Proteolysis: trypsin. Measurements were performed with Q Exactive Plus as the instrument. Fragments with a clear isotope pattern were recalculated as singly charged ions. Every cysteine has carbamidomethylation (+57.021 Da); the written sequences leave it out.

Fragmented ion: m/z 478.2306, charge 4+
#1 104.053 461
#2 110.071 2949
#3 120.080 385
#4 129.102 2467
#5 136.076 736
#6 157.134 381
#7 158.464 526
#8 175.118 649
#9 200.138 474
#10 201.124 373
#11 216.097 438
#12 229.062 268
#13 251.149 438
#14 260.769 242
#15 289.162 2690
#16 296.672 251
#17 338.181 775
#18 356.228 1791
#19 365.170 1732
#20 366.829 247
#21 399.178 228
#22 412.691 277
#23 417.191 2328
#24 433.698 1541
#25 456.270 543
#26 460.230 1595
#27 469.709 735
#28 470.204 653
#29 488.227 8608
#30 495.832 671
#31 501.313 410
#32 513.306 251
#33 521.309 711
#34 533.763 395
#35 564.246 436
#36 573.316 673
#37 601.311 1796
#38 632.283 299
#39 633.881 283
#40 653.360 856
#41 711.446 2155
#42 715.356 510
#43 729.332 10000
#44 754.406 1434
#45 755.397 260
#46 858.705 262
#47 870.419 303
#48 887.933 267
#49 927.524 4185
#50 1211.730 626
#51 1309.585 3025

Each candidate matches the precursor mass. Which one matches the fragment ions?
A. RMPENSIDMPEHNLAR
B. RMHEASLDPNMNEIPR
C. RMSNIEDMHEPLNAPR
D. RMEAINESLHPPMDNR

(D)
How many b and y ions does each candidate match? 1 for A, 1 for B, 1 for C and 11 for D.

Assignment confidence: confident
Annotation: imm M = 104.053, imm H = 110.071, y1 = 175.118, internal-SL = 201.124, internal-LH = 251.149, y2 = 289.162, internal-SLH = 338.181, y6^2+ = 365.170, b3-H2O = 399.178, b3 = 417.191, y7^2+ = 433.698, a4 = 460.230, b4 = 488.227, a5 = 573.316, b5 = 601.311, y5 = 632.283, b6 = 715.356, y6 = 729.332, y11 = 1309.585